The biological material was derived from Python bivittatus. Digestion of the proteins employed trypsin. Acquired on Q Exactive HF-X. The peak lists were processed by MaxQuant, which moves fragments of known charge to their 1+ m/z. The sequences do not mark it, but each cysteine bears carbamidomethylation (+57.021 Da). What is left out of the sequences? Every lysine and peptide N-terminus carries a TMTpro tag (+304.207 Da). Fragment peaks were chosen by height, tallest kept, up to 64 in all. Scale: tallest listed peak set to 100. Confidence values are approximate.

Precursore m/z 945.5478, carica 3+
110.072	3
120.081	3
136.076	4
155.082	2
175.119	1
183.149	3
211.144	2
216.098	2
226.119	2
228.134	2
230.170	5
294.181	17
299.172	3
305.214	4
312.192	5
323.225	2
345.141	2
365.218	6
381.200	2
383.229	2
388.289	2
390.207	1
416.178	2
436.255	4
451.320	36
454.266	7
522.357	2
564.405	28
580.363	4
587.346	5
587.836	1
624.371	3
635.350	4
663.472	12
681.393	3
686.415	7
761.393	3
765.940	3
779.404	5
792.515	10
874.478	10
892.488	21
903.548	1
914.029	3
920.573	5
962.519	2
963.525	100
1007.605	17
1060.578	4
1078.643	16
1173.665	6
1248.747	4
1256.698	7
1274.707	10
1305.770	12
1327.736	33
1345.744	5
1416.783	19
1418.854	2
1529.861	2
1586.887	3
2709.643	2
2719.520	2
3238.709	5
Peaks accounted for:
451.320  y1+
564.405  y2+
663.472  y3+
792.515  y4+
920.573  y5+
1007.605  y6+
1078.643  y7+
1248.747  y9+
1305.770  y10+
1418.854  y11+
436.255  b1+
635.350  b3+
779.404  b5+
892.488  b6+
963.525  b7+
1060.578  b8+
1173.665  b9+
1274.707  b10+
1345.744  b11+
1416.783  b12+
1529.861  b13+
1586.887  b14+
903.548  y5-NH3+
761.393  b5-H2O+
874.478  b6-H2O+
1256.698  b10-H2O+
1327.736  b11-H2O+
183.149  int. PL-CO
211.144  int. PL
216.098  int. SQ
228.134  int. LGG
294.181  int. PLT-H2O
299.172  int. ALGG
312.192  int. PLT
345.141  int. SQE
383.229  int. APLT
416.178  int. ASQE
454.266  int. PLTAA
305.214  cleaved tag
Match: MAQGSLAPLTAALGGIASQEVLK
Confidence: secure, 99%
Modified residues: only the fixed ones
Molecular formula: C113[13C]14H218N28[15N]4O37S
Theoretical neutral mass: 2833.6232 Da
Error: -0.6 ppm
Matched intensity: 85%
Protein: Ubiquitin-like modifier-activating enzyme 6 (UBA6, A0A9F2KUC4)
Taxon: Python bivittatus
Measured neutral mass: 2833.622 Da